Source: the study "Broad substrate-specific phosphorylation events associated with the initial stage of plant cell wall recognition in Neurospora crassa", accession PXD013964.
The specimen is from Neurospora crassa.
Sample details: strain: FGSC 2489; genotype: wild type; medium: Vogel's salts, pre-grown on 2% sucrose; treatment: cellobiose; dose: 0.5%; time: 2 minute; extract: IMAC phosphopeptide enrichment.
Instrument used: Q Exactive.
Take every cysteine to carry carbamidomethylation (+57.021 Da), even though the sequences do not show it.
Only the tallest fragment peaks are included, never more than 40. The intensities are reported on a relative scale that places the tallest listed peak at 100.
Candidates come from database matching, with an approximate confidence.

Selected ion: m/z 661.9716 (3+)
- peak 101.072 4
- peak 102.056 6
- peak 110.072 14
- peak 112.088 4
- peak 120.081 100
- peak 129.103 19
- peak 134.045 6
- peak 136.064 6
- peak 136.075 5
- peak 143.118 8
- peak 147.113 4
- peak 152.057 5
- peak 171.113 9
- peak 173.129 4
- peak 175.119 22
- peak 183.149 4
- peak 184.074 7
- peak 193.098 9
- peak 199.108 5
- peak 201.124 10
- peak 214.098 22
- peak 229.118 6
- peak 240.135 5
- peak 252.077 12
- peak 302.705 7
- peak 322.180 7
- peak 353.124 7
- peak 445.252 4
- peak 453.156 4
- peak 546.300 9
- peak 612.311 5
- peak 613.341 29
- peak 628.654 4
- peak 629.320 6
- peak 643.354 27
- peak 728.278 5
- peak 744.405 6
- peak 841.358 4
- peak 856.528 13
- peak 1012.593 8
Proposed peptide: unidentified